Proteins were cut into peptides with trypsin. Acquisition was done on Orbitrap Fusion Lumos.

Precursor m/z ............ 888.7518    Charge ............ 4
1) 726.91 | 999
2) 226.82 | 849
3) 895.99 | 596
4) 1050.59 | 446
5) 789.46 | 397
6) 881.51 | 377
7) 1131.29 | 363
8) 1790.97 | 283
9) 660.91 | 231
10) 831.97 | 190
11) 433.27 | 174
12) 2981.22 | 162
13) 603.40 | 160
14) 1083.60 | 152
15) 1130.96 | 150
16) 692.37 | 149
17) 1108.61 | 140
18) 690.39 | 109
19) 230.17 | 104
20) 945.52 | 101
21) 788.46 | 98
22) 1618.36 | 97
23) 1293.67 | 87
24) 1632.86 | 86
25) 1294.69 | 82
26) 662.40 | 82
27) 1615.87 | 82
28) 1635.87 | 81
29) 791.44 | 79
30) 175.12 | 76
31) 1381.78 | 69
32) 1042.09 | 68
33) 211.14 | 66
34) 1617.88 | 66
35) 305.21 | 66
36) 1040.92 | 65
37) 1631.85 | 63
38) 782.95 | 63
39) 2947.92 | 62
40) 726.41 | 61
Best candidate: [+304.2071]-QMQVGGK[+304.2071]DPLVPEEN[+0.9840]DK[+304.2071]TTVIALR
Confidence: high
Modified residues: a TMTpro tag on the N-terminus, a TMTpro tag on K7, deamidation on N15 and a TMTpro tag on K17; Precursor error: -2.0 ppm; Cleavages seen: 10 of 23; Measured neutral mass: 3550.978 Da
Identified fragments:
1) 726.91 | 999 "b(8)++"
2) 226.82 | 849 "?"
3) 895.99 | 596 "y(13)++"
4) 1050.59 | 446 "y(16)++"
5) 789.46 | 397 "?"
6) 881.51 | 377 "b(11)++"
7) 1131.29 | 363 "?"
8) 1790.97 | 283 "y(13)"
9) 660.91 | 231 "y(9)++"
10) 831.97 | 190 "b(10)++"
11) 433.27 | 174 "b(1)"
12) 2981.22 | 162 "?"
13) 603.40 | 160 "y(8)++"
14) 1083.60 | 152 "?"
15) 1130.96 | 150 "?"
16) 692.37 | 149 "b(3)"
17) 1108.61 | 140 "?"
18) 690.39 | 109 "?"
19) 230.17 | 104 "?"
20) 945.52 | 101 "y(14)++"
21) 788.46 | 98 "?"
22) 1618.36 | 97 "?"
23) 1293.67 | 87 "?"
24) 1632.86 | 86 "?"
25) 1294.69 | 82 "?"
26) 662.40 | 82 "?"
27) 1615.87 | 82 "?"
28) 1635.87 | 81 "?"
29) 791.44 | 79 "b(4)"
30) 175.12 | 76 "y(1)"
31) 1381.78 | 69 "?"
32) 1042.09 | 68 "y(16)-NH3++"
33) 211.14 | 66 "internal PL"
34) 1617.88 | 66 "?"
35) 305.21 | 66 "intact tag"
36) 1040.92 | 65 "?"
37) 1631.85 | 63 "?"
38) 782.95 | 63 "y(11)++"
39) 2947.92 | 62 "?"
40) 726.41 | 61 "?"